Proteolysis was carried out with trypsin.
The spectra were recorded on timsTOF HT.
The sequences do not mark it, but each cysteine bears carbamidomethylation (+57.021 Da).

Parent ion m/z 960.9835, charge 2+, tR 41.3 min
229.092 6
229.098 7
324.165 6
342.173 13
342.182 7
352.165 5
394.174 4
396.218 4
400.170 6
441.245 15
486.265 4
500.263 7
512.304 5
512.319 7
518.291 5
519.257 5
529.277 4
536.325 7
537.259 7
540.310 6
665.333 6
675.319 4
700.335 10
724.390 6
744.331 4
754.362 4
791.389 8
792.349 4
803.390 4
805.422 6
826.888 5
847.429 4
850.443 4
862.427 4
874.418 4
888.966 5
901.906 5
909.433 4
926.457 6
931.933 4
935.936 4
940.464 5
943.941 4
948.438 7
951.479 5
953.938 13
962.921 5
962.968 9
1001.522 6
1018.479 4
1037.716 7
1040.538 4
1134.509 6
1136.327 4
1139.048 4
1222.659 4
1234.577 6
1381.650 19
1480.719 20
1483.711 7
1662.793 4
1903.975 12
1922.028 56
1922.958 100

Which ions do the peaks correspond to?
- 537.26: y4
- 700.34: y5 +Y
- 1234.58: y9
- 1381.65: y10 +F
- 1480.72: y11 +V
- 229.09: b2 +NN
- 342.17: b3 +L
- 441.25: b4 +V
- 540.31: b5 +V
- 850.44: b7 +FY
- 519.26: y4-H2O
- 324.17: b3-H2O
- 512.32: a5

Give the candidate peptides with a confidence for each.
NNLVVFYNKEYFENK (99%)

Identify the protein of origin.
Lipoprotein (D1632_12640, A0A3M7L912), residues 90 to 104.

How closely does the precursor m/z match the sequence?
The expected m/z is 960.9782, making the error +5.6 ppm.